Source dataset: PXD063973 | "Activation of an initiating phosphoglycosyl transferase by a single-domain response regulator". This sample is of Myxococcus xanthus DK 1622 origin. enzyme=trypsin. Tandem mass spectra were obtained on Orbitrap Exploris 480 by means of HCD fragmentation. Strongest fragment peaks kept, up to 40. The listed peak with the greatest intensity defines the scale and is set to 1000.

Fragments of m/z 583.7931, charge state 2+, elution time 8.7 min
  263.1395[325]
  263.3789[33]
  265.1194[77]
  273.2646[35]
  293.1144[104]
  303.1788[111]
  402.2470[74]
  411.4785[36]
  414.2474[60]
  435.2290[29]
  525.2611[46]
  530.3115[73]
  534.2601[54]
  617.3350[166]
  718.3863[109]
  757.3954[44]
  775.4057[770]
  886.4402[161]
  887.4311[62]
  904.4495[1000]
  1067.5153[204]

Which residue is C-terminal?
Arginine (R)

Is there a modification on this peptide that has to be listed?
None.

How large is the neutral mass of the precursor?
Mass (neutral) 1165.572 Da, computed as (m/z − 1.00728) × 2.

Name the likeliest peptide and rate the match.
VYEGTSQVQR (confidence 99%)

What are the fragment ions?
263.1395 [b2]; 265.1194 [internal YE-CO]; 293.1144 [internal YE]; 303.1788 [y2]; 402.2470 [y3]; 530.3115 [y4]; 534.2601 [y9(2+)]; 617.3350 [y5]; 718.3863 [y6]; 757.3954 [y7-H2O]; 775.4057 [y7]; 886.4402 [y8-H2O]; 887.4311 [y8-NH3]; 904.4495 [y8]; 1067.5153 [y9]

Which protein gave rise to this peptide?
Acyl-CoA dehydrogenase (MXAN_5921, Q1CZW5), residues 377 to 386.

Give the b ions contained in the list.
b2.

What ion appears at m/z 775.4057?
The identity of the m/z 775.4057 peak is y7: the last 7 residues (GTSQVQR), charge 1+.

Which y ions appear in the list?
y2, y3, y4, y5, y6, y7, y8 and y9.